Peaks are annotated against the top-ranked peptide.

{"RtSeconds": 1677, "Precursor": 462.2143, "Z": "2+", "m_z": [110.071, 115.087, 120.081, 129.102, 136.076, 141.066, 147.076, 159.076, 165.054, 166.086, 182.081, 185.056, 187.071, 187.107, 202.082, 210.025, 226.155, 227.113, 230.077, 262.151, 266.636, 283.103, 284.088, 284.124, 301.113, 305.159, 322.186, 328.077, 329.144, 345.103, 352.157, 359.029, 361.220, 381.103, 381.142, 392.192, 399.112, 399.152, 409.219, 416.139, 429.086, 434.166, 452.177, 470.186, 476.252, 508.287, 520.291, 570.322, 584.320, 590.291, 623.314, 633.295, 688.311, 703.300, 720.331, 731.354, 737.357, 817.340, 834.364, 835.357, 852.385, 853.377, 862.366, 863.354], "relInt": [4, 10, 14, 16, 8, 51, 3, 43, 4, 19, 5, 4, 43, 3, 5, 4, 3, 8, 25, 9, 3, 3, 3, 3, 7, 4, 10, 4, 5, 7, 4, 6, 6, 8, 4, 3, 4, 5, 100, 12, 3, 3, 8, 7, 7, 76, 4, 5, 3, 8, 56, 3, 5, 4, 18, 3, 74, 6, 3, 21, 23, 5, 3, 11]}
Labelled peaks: 166.086 -> y1 +F, 322.186 -> y2 +R, 409.219 -> y3 +S, 508.287 -> y4 +V, 623.314 -> y5 +D, 737.357 -> y6 +N, 852.385 -> y7 +D, 187.071 -> b2 +AD, 301.113 -> b3 +N, 416.139 -> b4 +D, 305.159 -> y2-NH3, 392.192 -> y3-NH3, 720.331 -> y6-NH3, 835.357 -> y7-NH3, 283.103 -> b3-H2O, 284.088 -> b3-NH3, 399.112 -> b4-NH3, 159.076 -> a2, 187.107 -> int(VS), 202.082 -> int(DN-CO), 230.077 -> int(DN), 329.144 -> int(NDV), 345.103 -> int(DND), 120.081 -> imm F
Peptide call: ADNDVSRF [99%]
Molecular formula: C38H58N12O15 | Calculated monoisotopic mass: 922.4145 Da | Mass error: -0.4 ppm | Protein match: Peroxisomal multifunctional enzyme type 2 (HSD17B4, P51659) | Protein's organism: Homo sapiens

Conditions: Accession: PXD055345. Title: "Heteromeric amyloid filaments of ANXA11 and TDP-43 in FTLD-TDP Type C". The sample was prepared from Homo sapiens. The sample: material: prefrontal cortex, sarkosyl-insoluble filament extract; clinical group: FTLD-TDP type C; extract: sarkosyl-insoluble, chymotrypsin digest; fraction: 1. Digest: chymotrypsin. Acquisition: HCD on Q Exactive Plus.